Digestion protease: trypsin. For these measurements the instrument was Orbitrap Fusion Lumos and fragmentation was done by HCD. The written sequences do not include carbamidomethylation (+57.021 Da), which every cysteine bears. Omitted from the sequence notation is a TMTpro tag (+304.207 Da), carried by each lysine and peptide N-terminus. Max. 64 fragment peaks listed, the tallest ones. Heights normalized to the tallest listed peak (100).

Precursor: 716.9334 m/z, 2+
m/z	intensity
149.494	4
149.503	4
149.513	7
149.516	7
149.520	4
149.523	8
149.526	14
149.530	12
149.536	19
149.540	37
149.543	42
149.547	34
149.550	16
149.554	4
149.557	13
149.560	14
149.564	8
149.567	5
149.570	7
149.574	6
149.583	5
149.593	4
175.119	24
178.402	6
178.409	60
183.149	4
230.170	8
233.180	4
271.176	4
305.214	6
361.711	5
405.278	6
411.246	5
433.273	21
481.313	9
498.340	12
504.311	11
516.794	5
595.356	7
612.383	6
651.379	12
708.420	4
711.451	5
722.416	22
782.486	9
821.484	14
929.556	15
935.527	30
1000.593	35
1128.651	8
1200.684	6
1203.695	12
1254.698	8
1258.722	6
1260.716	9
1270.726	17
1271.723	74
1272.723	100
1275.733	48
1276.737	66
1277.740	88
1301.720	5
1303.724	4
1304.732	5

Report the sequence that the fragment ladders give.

The uncharged mass of the precursor at m/z 716.9334 (2+) is 1431.852 Da.

y series, C-terminal end first, starting from the mass of water plus a proton (19.018):
y1 175.119: +156.101 = R
y(n) 498.340: +323.221 = a gap that this step does not resolve
y(n) 612.383: +114.043 = N
y(n) 711.451: +99.068 = V
y(n) 782.486: +71.035 = A
y(n) 929.556: +147.070 = F
y(n) 1000.593: +71.037 = A
How far from the last y ion to MH+? 432.27 = Q with the terminal +304.21

The b series goes from the N-terminus, and its starting value is a proton (1.007):
b1 433.273: +432.266 = Q with the terminal +304.21
b2 504.311: +71.038 = A
b3 651.379: +147.068 = F
b4 722.416: +71.037 = A
b5 821.484: +99.068 = V
b6 935.527: +114.043 = N

Reading, N- to C-terminus: QAFAVN<323.221>R (unresolved stretches are given as masses).

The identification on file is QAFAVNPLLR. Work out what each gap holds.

PLL weighs 323.221, for the gap of 323.221.
The whole peptide comes to 1431.852 Da, against 1431.852 measured.

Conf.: 99%
Annotation: 175.119: y1; 271.176: y2-NH3; 305.214: intact tag; 405.278: a1; 433.273: b1; 481.313: y4-NH3; 498.340: y4; 504.311: b2; 595.356: y5-NH3; 612.383: y5; 651.379: b3; 708.420: precursor-NH3++; 711.451: y6; 722.416: b4; 782.486: y7; 821.484: b5; 929.556: y8; 935.527: b6; 1000.593: y9